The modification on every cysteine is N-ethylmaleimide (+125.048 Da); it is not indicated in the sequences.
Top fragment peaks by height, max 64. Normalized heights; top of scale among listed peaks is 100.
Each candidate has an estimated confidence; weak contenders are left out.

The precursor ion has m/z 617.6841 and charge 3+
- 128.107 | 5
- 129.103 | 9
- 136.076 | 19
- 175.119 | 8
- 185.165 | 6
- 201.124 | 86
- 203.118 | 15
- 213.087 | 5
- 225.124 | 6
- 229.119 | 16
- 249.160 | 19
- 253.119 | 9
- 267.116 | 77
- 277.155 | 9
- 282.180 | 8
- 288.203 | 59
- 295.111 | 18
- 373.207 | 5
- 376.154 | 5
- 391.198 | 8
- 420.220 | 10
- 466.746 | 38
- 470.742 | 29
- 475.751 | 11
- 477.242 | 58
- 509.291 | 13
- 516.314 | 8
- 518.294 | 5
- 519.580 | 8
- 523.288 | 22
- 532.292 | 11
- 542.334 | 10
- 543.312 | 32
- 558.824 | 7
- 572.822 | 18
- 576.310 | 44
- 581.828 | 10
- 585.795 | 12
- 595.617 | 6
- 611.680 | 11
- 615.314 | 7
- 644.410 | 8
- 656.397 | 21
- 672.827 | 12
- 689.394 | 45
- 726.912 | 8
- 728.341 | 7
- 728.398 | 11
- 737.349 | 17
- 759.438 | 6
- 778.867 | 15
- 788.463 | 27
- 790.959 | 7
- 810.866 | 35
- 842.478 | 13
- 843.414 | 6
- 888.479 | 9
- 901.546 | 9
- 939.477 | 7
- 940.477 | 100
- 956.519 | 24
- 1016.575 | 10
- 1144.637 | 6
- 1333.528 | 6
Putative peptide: no confident match
Neutral mass: 1850.030 Da

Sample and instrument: The sample analysed here came from Drosophila melanogaster. Enzyme used for proteolysis: trypsin. Spectra were recorded on Q Exactive Plus using HCD fragmentation.